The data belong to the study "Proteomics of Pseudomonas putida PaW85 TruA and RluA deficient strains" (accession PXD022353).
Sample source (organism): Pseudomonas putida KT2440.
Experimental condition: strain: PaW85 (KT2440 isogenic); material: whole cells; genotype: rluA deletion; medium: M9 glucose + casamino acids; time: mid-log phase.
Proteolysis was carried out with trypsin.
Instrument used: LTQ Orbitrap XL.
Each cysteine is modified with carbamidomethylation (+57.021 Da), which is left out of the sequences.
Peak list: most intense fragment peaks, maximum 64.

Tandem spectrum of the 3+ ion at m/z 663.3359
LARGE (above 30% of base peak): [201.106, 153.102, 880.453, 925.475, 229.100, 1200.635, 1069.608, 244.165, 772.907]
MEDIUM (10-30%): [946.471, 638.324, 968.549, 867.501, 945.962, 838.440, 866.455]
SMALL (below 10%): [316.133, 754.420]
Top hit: PMSQGSTVMTTLERPQPK
Confidence: 99%
Other candidates: none found
Modifications: none | Elemental formula: C83H142N24O28S2 | Calculated monoisotopic mass: 1986.9867 Da | Mass error: -0.4 ppm | Intensity explained: 68% | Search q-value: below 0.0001 | Organism: Pseudomonas putida | Observed mass: 1986.986 Da
Peak assignments: a2 = 201.106, y16++ = 880.453, b2 = 229.100, y10 = 1200.635, y9 = 1069.608, y2 = 244.165, y14++ = 772.907, y17++ iso1 = 946.471, y8 = 968.549, y7 = 867.501, y17++ = 945.962, b3 = 316.133, y6 = 754.420